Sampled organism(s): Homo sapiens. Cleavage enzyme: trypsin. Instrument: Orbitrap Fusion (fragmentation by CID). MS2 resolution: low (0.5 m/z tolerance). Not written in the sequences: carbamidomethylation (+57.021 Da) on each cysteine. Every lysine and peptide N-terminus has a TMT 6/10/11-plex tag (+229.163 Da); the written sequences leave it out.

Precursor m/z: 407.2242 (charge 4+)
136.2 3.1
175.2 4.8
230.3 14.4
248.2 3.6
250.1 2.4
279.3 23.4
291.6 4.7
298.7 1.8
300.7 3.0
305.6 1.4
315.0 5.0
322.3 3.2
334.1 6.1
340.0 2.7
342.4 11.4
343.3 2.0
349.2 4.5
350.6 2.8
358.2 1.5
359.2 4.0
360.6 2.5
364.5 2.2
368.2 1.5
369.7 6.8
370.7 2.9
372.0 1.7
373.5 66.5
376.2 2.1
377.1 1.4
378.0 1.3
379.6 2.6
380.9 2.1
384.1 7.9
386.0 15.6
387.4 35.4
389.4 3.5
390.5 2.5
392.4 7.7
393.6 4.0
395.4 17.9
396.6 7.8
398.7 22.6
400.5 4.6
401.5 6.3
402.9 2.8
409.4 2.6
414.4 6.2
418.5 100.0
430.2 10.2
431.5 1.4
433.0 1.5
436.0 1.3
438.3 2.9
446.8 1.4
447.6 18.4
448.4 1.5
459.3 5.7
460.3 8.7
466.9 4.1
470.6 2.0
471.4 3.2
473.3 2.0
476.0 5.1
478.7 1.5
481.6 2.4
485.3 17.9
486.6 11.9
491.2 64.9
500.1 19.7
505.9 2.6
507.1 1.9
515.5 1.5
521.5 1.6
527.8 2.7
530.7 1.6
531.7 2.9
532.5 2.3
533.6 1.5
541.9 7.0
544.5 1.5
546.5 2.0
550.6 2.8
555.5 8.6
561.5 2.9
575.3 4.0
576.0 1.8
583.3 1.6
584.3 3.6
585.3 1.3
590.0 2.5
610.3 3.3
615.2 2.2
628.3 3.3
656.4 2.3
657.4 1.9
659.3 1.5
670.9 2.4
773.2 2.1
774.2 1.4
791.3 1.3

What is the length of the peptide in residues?
The peptide is 12 residues long.

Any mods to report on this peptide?
No modifications to list.

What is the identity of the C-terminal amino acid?
Arginine [R].

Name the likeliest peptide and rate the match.
LSPTYPAAHHFR
Confidence: high

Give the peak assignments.
| m/z | ion |
|---|---|
| 175.2 | y1 |
| 322.3 | y2 |
| 459.3 | y3 |
| 230.3 | y3^2 |
| 418.5 | y7^2 |
| 279.3 | y7^3 |
| 500.1 | y8^2 |
| 430.2 | b2 |
| 136.2 | Y immonium |

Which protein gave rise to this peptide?
Sphingomyelin phosphodiesterase 2 (SMPD2, O60906), residues 63 to 74.